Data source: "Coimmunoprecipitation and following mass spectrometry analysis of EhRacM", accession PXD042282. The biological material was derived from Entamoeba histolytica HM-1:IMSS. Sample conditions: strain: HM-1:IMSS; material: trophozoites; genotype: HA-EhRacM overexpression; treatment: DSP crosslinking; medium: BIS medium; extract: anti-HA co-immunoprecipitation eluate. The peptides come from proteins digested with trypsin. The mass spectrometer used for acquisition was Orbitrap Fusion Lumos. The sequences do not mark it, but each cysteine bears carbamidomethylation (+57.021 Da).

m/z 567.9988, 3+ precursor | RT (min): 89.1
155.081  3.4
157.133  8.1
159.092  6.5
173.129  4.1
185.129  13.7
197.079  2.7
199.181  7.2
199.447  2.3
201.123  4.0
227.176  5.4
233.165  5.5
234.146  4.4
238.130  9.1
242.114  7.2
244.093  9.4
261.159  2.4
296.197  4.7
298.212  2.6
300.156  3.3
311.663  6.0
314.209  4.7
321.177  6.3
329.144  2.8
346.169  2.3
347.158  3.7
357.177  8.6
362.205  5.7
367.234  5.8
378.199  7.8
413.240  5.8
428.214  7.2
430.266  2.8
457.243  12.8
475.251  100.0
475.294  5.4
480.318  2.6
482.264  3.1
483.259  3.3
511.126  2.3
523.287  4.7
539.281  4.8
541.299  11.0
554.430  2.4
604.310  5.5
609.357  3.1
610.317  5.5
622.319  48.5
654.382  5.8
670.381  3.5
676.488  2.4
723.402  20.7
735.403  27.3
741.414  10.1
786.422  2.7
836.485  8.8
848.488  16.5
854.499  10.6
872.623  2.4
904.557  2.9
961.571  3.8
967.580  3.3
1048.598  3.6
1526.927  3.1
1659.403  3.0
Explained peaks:
y(2) +SK 234.15
y(3) +S 321.18
y(4) +G 378.20
y(5) +P 475.25
y(5) 2+ 238.13
y(6) +F 622.32
y(6) 2+ 311.66
y(7) +L 735.40
y(8) +I 848.49
y(9) +L 961.57
y(10) +S 1048.60
b(2) +IA 185.13
b(3) +L 298.21
b(4) +D 413.24
b(5) +Q 541.30
b(6) +L 654.38
b(7) +S 741.41
b(8) +L 854.50
b(9) +I 967.58
y(5)-H2O 457.24
y(6)-H2O 604.31
b(5)-H2O 523.29
b(7)-H2O 723.40
b(8)-H2O 836.49
a(2) 157.13
int. PG 155.08
int. LS-CO 173.13
int. LI-CO 199.18
int. LS 201.12
int. LI 227.18
int. LF-CO 233.17
int. PGS 242.11
int. DQ 244.09
int. LF 261.16
int. LSL-H2O 296.20
int. ALD 300.16
int. LSL 314.21
int. PGSS 329.14
int. LDQ 357.18
int. ALDQ 428.21
Rank 1: IALDQLSLILFPGSSK [firm, 99%]
Modifications: none | Molecular formula: C79H132N18O23 | Monoisotopic mass: 1700.9713 Da | Explained intensity: 84% | Bonds covered: 13 of 15 | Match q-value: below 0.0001 | Organism: Entamoeba histolytica | Observed mass: 1700.975 Da